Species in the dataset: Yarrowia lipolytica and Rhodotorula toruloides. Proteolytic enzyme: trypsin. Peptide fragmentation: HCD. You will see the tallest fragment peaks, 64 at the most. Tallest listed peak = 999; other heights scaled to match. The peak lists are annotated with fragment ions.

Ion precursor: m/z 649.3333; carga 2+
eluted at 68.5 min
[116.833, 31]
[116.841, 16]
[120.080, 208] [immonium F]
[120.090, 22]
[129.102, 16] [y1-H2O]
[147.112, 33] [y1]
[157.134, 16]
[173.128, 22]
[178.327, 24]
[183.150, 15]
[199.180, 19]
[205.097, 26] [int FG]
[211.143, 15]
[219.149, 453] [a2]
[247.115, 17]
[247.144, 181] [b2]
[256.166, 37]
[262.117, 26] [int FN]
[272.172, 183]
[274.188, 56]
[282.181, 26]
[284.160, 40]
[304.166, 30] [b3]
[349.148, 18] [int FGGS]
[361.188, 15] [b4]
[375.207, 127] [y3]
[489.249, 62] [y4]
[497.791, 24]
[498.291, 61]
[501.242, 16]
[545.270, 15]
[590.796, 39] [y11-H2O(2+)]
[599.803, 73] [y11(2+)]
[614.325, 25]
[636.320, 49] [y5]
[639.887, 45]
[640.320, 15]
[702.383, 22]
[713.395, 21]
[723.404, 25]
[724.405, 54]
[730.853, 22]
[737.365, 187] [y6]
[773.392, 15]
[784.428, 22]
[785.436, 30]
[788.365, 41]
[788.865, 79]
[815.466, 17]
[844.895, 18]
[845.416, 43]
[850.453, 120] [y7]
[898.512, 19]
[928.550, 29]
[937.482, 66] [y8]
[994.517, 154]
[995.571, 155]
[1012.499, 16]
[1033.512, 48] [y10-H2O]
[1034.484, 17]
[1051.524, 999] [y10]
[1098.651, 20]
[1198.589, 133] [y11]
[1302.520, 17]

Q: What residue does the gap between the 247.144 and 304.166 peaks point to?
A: Observed difference: 57.022. Matching residue: glycine (G). Residue mass: 57.021.

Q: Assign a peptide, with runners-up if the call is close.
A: VFGGSLTFNPMK (confident)

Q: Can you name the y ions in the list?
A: y1, y3, y4, y5, y6, y7, y8, y10 and y11.

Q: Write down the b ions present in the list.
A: b2, b3 and b4.

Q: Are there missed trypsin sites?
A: There are none.